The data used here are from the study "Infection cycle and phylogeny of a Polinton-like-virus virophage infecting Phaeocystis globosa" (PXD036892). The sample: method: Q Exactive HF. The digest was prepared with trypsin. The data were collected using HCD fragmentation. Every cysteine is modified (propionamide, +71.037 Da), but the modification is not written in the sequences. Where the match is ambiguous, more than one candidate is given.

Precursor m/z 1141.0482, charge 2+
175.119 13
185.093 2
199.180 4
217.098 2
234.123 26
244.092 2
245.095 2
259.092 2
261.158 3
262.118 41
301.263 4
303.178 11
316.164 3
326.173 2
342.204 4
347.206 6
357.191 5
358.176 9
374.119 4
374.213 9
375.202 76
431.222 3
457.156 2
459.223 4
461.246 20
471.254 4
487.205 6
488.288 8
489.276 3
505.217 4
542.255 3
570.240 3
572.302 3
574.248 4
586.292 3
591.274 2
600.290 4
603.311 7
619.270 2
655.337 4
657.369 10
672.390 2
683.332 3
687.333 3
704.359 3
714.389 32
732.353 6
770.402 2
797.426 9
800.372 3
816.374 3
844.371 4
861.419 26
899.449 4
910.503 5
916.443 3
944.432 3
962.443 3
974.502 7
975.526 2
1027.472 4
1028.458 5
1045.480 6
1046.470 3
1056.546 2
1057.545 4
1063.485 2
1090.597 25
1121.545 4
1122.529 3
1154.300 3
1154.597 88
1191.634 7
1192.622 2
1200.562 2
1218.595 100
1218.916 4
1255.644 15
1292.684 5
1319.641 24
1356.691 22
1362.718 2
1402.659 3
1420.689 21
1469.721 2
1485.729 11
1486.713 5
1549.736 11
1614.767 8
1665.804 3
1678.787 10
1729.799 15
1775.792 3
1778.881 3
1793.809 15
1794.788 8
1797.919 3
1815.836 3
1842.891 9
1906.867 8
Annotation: y(1) 175.119, y(2) 303.178, y(3) 374.213, y(4) 461.246, y(6) 657.369, y(7) 714.389, y(8) 861.419, y(9) 974.502, y(10) 1121.545, y(11) 1218.595, y(12) 1319.641, y(14) 1549.736, y(15) 1678.787, y(16) 1793.809, y(17) 1906.867, b(2) 262.118, b(3) 375.202, b(4) 488.288, b(5) 603.311, b(6) 732.353, b(8) 962.443, b(9) 1063.485, b(12) 1420.689, y(8)-CH4SO 797.426, y(10)-CH4SO 1057.545, y(11)-CH4SO 1154.597, y(12)-CH4SO 1255.644, y(13)-CH4SO 1356.691, y(14)-CH4SO 1485.729, y(15)-CH4SO 1614.767, y(16)-CH4SO 1729.799, y(16)-H2O 1775.792, y(17)-CH4SO 1842.891, b(2)-NH3 245.095, b(3)-H2O 357.191, b(3)-NH3 358.176, b(4)-NH3 471.254, b(5)-NH3 586.292, b(7)-NH3 844.371, b(8)-H2O 944.432, b(9)-H2O 1045.480, b(9)-NH3 1046.470, b(12)-H2O 1402.659, a(2) 234.123, a(3) 347.206, a(6) 704.359, internal EE 259.092, internal FI 261.158, internal ILD 342.204, internal DEE 374.119, internal LDEE 487.205, internal PM(ox)IM(ox) 505.217
Best hit: NFILDEETTPM(ox)IM(ox)GPVSAQR (almost certain, 99%)
PTMs: oxidation on M11 and oxidation on M13
Precursor error: +2.3 ppm
Bond coverage: 16 of 19
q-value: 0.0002
From protein: NAD-dependent epimerase/dehydratase domain-containing protein (PANT1444_LOCUS6260, A0A7S0EAR5)
Location: 168-187
Order taken from the database: N1-F2, E7-T8, P15-V16